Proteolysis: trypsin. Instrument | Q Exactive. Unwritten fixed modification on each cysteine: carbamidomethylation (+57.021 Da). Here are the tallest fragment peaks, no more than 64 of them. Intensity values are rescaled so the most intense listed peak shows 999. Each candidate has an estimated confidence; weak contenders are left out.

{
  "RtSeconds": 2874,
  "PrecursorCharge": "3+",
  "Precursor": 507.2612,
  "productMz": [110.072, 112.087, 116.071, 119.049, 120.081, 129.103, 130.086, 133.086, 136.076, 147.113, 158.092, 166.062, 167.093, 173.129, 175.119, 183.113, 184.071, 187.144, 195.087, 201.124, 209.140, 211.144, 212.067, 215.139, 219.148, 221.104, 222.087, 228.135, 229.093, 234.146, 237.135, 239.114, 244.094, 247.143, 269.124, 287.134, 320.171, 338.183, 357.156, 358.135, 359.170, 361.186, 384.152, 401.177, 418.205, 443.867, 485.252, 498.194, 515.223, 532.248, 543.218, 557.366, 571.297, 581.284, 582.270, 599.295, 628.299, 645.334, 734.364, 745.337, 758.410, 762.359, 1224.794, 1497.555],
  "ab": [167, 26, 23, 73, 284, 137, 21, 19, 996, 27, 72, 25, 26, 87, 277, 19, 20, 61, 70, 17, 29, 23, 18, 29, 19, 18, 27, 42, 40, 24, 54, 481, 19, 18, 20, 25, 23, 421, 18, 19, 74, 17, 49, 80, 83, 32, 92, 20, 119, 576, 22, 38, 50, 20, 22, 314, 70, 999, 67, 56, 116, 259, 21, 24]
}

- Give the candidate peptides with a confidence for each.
  THVFNYLLNNER
Probability correct: 0.99

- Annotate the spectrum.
  m/z 110.07: imm H
m/z 112.09: imm R-NH3
m/z 120.08: imm F
m/z 136.08: imm Y
m/z 158.09: y1-NH3
m/z 175.12: y1
m/z 209.14: internal HV-CO
m/z 219.15: internal VF-CO
m/z 221.10: b2-H2O
m/z 228.14: internal LN
m/z 229.09: internal NN
m/z 237.14: internal HV
m/z 239.11: b2
m/z 244.09: internal NE
m/z 247.14: internal VF
m/z 287.13: y2-NH3
m/z 320.17: b3-H2O
m/z 338.18: b3
m/z 358.14: internal NNE
m/z 361.19: internal VFN
m/z 401.18: y3-NH3
m/z 418.21: y3
m/z 485.25: b4
m/z 515.22: y4-NH3
m/z 532.25: y4
m/z 571.30: a5
m/z 581.28: b5-H2O
m/z 582.27: b5-NH3
m/z 599.30: b5
m/z 645.33: y5
m/z 734.36: a6
m/z 745.34: b6-NH3
m/z 758.41: y6
m/z 762.36: b6